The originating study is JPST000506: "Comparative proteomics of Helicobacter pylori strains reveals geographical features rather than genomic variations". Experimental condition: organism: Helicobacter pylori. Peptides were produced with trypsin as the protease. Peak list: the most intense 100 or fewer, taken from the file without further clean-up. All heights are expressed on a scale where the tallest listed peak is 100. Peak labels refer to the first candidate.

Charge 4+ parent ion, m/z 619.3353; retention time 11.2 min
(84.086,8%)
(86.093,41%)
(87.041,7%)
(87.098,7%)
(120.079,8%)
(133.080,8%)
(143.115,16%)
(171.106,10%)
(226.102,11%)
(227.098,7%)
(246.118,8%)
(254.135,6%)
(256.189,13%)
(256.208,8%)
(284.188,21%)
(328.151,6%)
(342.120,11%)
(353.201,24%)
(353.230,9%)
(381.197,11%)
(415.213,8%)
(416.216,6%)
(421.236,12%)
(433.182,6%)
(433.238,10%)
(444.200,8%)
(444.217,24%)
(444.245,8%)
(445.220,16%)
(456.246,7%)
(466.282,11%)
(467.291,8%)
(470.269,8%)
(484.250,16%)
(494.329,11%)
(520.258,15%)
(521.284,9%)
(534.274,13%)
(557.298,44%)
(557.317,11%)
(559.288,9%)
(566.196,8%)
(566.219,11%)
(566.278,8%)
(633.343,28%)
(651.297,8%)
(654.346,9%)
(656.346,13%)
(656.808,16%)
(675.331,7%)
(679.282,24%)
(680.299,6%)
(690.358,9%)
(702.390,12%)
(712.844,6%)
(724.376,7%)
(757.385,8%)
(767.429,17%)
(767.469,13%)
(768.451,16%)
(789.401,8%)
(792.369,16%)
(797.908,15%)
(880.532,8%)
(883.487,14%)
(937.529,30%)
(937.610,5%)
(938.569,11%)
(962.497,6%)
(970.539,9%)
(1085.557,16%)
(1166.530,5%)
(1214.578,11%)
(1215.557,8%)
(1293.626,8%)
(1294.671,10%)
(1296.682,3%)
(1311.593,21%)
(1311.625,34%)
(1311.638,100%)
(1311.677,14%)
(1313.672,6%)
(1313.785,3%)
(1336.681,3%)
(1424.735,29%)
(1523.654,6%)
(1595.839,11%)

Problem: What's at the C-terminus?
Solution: Lysine, symbol K.

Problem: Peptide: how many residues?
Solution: It has 22 residues.

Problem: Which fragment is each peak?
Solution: 433.24 = y4, 520.26 = y5 +S, 633.34 = y6 +I, 883.49 = y8 +HI, 970.54 = y9 +S, 1085.56 = y10 +D, 1214.58 = y11 +E, 1311.64 = y12 +P, 656.35 = y12 2+, 1424.74 = y13 +I, 712.84 = y13 2+, 797.91 = y15 2+ +GI, 171.11 = b1 +[+57.0215]-I, 284.19 = b2 +L, 444.22 = b3 +C[+57.0215], 557.32 = b4 +L, 654.35 = b5 +P, 767.43 = b6 +L, 880.53 = b7 +I, 937.53 = b8 +G, 415.21 = y4-H2O, 534.27 = y10-H2O 2+, 1293.63 = y12-H2O, 1294.67 = y12-NH3, 789.40 = y15-NH3 2+, 143.12 = a1, 256.21 = a2, 227.10 = int PE, 342.12 = int PED, 484.25 = int LC[+57.0215]LP, 494.33 = int PLIGI, 679.28 = int PEDSHI, 86.09 = imm. L/I, 87.10 = imm. L/I isotope

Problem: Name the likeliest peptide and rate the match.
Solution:
* [+57.0215]-ILC[+57.0215]LPLIGIIPEDSHIISATNK, probability 0.90

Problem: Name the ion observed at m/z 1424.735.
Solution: For m/z 1424.735, the assignment is y13: the last 13 residues (IPEDSHIISATNK), charge 1+.

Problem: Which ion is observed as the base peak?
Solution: The signal at m/z 1311.638 corresponds to y12, namely the last 12 residues (PEDSHIISATNK), charge 1+.